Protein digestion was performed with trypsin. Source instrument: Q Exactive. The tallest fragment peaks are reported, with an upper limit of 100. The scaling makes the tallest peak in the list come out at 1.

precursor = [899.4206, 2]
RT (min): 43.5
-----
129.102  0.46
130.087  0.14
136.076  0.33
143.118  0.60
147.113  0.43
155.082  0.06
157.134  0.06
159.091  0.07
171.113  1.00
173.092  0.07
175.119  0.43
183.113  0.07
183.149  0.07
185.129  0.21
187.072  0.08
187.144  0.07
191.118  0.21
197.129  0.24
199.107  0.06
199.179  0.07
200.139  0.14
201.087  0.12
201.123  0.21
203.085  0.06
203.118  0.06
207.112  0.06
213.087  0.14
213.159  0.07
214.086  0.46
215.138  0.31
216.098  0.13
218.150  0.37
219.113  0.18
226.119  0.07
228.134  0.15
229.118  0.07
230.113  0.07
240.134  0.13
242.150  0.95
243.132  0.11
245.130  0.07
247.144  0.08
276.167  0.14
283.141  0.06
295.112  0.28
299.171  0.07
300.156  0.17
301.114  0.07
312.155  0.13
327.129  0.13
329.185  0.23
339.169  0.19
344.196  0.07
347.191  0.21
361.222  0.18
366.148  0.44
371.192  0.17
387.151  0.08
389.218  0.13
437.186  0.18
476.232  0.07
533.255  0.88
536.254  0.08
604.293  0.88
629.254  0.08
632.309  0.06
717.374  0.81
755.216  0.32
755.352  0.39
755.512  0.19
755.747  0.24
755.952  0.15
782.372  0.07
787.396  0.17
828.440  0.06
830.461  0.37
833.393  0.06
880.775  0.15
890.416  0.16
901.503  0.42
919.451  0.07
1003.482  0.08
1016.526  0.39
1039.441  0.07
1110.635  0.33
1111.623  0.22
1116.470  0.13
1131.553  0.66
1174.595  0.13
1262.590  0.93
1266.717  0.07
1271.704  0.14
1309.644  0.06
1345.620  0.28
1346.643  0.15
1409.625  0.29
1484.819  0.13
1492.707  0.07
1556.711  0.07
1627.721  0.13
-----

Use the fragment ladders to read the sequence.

The precursor m/z of 899.4206 at charge 2+ translates to a neutral mass of 1796.827 Da.

y series (read from the C-terminus; start 19.018, water plus a proton):
y1 147.113: +128.095 = K
y2 218.150: +71.037 = A
y3 347.191: +129.041 = E
y4 476.232: +129.041 = E
y5 533.255: +57.023 = G
y6 604.293: +71.038 = A
y7 717.374: +113.081 = L/I
y8 830.461: +113.087 = L/I
y9 901.503: +71.042 = A
y10 1016.526: +115.023 = D
y11 1131.553: +115.027 = D
y12 1262.590: +131.037 = M
y13 1409.625: +147.035 = M(+15.99)
y15 1627.721: +218.096 = perhaps A + F (order unknown)
Delta mass, final y ion to intact peptide (MH+): 170.11 = perhaps A + V, or G + L/I (order unknown)

With a proton (1.007) as the starting point, the b ladder from the N-terminus reads:
b2 171.113: +170.106 = perhaps A + V, or G + L/I (order unknown)
b3 242.150: +71.037 = A
b4 389.218: +147.068 = F
b5 536.254: +147.036 = M(+15.99)

Sequence with mass gaps: <170.106>AFM[+15.9949]MDDALLAGEEAK. Mass does not tell L from I, so L stands for either.

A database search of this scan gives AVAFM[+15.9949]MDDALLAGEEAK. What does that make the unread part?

AV accounts for the 170.106 gap (calc. 170.106).
Total: 1796.832 Da calculated, 1796.827 Da from the precursor.

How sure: secure, 99%
Explained peaks: 147.113 (y1), 218.150 (y2), 347.191 (y3), 476.232 (y4), 533.255 (y5), 604.293 (y6), 717.374 (y7), 830.461 (y8), 901.503 (y9), 1016.526 (y10), 1131.553 (y11), 1262.590 (y12), 1409.625 (y13), 1627.721 (y15), 171.113 (b2), 242.150 (b3), 389.218 (b4), 536.254 (b5), 129.102 (y1-H2O), 130.087 (y1-NH3), 200.139 (y2-H2O), 201.123 (y2-NH3), 329.185 (y3-H2O), 1345.620 (y13-CH4SO), 1492.707 (y14-CH4SO), 143.118 (a2), 361.222 (a4), 890.416 (precursor-H2O^2+), 157.134 (int AL-CO), 173.092 (int EA-CO), 185.129 (int AL), 187.072 (int DA), 191.118 (int AF-CO), 201.087 (int EA), 219.113 (int AF), 295.112 (int FM[+15.9949]), 300.156 (int DAL), 366.148 (int AFM[+15.9949]), 371.192 (int LAGE), 387.151 (int AGEE)